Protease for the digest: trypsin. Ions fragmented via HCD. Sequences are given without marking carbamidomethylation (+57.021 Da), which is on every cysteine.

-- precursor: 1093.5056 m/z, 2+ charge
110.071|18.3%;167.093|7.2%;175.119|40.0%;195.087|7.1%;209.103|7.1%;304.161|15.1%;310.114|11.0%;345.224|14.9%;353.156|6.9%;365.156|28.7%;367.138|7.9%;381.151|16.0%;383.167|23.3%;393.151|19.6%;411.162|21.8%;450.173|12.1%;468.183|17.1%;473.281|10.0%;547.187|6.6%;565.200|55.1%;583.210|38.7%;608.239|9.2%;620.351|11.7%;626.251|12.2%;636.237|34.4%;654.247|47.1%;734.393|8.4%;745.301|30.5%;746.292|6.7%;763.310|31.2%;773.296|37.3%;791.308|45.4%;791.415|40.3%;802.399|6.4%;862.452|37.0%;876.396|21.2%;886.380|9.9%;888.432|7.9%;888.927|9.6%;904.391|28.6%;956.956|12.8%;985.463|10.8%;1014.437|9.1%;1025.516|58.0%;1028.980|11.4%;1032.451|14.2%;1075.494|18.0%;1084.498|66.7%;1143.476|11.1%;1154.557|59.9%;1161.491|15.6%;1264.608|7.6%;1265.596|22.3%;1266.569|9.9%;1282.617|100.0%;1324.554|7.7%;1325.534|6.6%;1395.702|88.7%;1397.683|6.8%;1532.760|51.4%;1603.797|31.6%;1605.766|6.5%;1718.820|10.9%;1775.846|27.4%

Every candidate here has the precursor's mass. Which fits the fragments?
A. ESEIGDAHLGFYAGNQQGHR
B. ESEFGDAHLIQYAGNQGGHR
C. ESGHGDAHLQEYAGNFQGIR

The peptide is ESGHGDAHLQEYAGNFQGIR (C). b and y ions matched: 3 for A, 3 for B and 29 for C.

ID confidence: very high
Assigned peaks: immonium H at 110.071; int. GH-CO at 167.093; y1 at 175.119; int. GH at 195.087; int. AH at 209.103; int. HGD at 310.114; y3 at 345.224; int. GHGD at 367.138; int. HGDA at 381.151; a4 at 383.167; b4-H2O at 393.151; b4 at 411.162; b5-H2O at 450.173; b5 at 468.183; y4 at 473.281; b6-H2O at 565.200; b6 at 583.210; y5 at 620.351; a7 at 626.251; b7-H2O at 636.237; b7 at 654.247; y6 at 734.393; a8 at 763.310; b8-H2O at 773.296; b8 at 791.308; y7 at 791.415; y14^2 at 802.399; y8 at 862.452; a9 at 876.396; b9-H2O at 886.380; y16^2 at 888.432; y16^2+i at 888.927; b9 at 904.391; y17^2 at 956.956; y18^2 at 985.463; b10-H2O at 1014.437; y9 at 1025.516; y19^2 at 1028.980; b10 at 1032.451; prec-H2O^2 at 1084.498; b11-H2O at 1143.476; y10 at 1154.557; b11 at 1161.491; y11-H2O at 1264.608; y11-NH3 at 1265.596; y11 at 1282.617; b12 at 1324.554; y12 at 1395.702; y13 at 1532.760; y14 at 1603.797; y15 at 1718.820; y16 at 1775.846